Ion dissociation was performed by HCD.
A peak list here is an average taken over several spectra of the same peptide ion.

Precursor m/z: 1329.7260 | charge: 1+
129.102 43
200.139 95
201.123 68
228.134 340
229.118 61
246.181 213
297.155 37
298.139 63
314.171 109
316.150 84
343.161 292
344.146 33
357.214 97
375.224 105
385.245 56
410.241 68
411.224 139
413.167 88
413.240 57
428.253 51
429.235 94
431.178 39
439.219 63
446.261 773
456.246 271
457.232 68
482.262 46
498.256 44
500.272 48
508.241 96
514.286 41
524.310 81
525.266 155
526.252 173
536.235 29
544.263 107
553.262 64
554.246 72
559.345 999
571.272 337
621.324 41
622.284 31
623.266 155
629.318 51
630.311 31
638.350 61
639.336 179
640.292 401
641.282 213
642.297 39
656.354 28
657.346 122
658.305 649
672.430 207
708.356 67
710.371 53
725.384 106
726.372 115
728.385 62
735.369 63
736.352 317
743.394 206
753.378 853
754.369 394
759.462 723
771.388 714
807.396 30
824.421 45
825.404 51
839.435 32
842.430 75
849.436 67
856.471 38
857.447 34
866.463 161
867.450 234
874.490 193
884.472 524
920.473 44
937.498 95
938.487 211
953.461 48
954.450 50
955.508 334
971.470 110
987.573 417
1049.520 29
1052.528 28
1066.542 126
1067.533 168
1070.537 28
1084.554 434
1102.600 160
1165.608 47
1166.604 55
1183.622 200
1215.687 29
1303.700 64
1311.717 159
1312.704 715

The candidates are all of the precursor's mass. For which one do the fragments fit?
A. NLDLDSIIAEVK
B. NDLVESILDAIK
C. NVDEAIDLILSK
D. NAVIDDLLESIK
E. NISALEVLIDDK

A
b and y ions matched to peaks: 20 for A, 13 for B, 3 for C, 3 for D and 4 for E.

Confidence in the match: very high
Fragment annotation:
129.102 y(1)-H2O
200.139 a(2)
201.123 int SI
228.134 b(2)
229.118 int LD
246.181 y(2)
298.139 int LDS-H2O
314.171 int IAE
316.150 int LDS
343.161 b(3)
344.146 int DLD
357.214 y(3)-H2O
375.224 y(3)
385.245 int SIIA
413.240 int IAEV
428.253 y(4)-H2O
429.235 int LDSI
431.178 int DLDS
446.261 y(4)
456.246 b(4)
457.232 int LDLD
559.345 y(5)
571.272 b(5)
630.311 a(6)
640.292 b(6)-H2O
641.282 b(6)-NH3
658.305 b(6)
672.430 y(6)
743.394 a(7)
753.378 b(7)-H2O
754.369 b(7)-NH3
759.462 y(7)
771.388 b(7)
856.471 y(8)-H2O
866.463 b(8)-H2O
867.450 b(8)-NH3
874.490 y(8)
884.472 b(8)
937.498 b(9)-H2O
938.487 b(9)-NH3
955.508 b(9)
987.573 y(9)
1066.542 b(10)-H2O
1067.533 b(10)-NH3
1084.554 b(10)
1102.600 y(10)
1165.608 b(11)-H2O
1166.604 b(11)-NH3
1183.622 b(11)
1215.687 y(11)
1311.717 precursor-H2O
1312.704 precursor-NH3